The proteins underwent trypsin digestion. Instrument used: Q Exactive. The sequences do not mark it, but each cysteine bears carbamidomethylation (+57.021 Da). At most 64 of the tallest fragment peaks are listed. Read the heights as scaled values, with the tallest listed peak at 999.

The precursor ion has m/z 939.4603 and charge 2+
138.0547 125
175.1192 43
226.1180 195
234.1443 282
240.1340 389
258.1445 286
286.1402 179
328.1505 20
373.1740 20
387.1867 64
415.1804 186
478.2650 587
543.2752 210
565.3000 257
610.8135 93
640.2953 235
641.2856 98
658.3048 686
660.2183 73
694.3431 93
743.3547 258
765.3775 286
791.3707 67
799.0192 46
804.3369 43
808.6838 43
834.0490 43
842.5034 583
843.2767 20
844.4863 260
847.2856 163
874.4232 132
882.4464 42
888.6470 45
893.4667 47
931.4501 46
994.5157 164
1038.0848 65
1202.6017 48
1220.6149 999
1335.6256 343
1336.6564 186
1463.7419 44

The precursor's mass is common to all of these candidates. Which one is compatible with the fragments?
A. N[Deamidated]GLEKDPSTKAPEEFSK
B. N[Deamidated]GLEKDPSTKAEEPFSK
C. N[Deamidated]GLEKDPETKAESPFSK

N[Deamidated]GLEKDPETKAESPFSK, candidate C. Series b and y, matched ions: 9 for A, 10 for B and 15 for C.

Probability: 90%
Fragment assignments: 1220.61 y11, 658.30 b6, 478.27 y4, 1335.63 y12, 258.14 a3, 765.38 y7, 234.14 y2, 565.30 y5, 640.30 b6-18, 543.28 b5, 415.18 b4, 286.14 b3, 994.52 y9, 641.29 b6-17, 694.34 y6, 610.81 y11(2+), 387.19 a4, 1202.60 y11-18, 893.47 y8, 1463.74 y13, 328.15 PET internal, 373.17 EKD internal